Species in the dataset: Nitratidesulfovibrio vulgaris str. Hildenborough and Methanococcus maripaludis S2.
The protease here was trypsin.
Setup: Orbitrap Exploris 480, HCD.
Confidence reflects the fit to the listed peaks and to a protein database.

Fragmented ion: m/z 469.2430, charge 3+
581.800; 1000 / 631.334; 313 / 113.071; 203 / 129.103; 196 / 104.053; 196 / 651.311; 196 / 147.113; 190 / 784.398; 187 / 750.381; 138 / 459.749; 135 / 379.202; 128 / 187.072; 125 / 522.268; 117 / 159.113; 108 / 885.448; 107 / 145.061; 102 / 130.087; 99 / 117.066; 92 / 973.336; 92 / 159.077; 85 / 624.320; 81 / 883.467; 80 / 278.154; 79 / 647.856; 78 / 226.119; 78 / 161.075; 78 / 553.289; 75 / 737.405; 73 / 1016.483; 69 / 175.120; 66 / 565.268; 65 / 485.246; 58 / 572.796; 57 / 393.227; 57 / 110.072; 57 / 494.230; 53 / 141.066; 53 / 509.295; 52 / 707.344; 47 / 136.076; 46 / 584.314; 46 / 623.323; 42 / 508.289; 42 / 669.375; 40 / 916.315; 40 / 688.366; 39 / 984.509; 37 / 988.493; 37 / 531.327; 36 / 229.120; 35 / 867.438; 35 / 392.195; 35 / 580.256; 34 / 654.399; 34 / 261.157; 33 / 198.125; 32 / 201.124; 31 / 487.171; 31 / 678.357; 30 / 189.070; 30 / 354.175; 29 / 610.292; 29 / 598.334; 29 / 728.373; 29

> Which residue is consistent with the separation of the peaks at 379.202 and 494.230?
Gap 115.028: aspartate (D), residue mass 115.027.

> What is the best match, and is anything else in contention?
GSVGVRGDIADTMK [99%]

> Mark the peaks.
581.80: y11^2
631.33: y12^2
129.10: y1-18
104.05: M immonium
147.11: y1
379.20: y3
187.07: int. AD
145.06: b2
130.09: y1-17
117.07: a2
159.08: int. AD-28
278.15: y2
226.12: b3-18
553.29: y10^2
565.27: y5
572.80: y11-18^2
494.23: y4
988.49: y9-18
229.12: int. DI
201.12: int. DI-28
678.36: y6
728.37: b8